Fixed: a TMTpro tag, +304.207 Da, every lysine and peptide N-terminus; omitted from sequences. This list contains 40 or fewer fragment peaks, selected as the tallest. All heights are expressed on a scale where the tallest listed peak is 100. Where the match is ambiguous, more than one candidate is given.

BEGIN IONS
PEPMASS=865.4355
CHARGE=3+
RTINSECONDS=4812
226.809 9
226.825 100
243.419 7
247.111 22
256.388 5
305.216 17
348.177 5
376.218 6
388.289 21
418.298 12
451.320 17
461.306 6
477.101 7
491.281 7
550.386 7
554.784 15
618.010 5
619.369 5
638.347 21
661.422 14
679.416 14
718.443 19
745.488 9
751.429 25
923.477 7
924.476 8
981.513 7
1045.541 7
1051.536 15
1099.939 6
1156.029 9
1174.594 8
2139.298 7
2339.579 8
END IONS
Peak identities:
247.111 y2 +PM
679.416 y3 +K
491.281 b2 +GE
638.347 b3 +F
751.429 b4 +I
923.477 b6 +DG
1051.536 b7 +Q
1174.594 b16^2+
661.422 internal DIK
305.216 intact tag
924.476 b6 isotope
Leading candidate: GEFIDGQGSEESFDIKPM [90%]
PTMs: only the fixed ones
Chemical formula: C102[13C]14H178N22[15N]4O38S
Calculated mass: 2593.2867 Da
Error: -0.8 ppm
Explained intensity: 35%
Cleavages seen: 7 of 17
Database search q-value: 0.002
Protein: Pmm protein (pmm, Q6MRQ8)
Residues: 137-154
Protein's organism: Bdellovibrio bacteriovorus
Measured neutral mass: 2593.285 Da
Termini: one end was not made by the enzyme
Residues whose order the peaks leave open: G1-E2, D5-G6, G8-I15, P17-M18

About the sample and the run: The digesting enzyme was trypsin. The instrument was Orbitrap Fusion Lumos.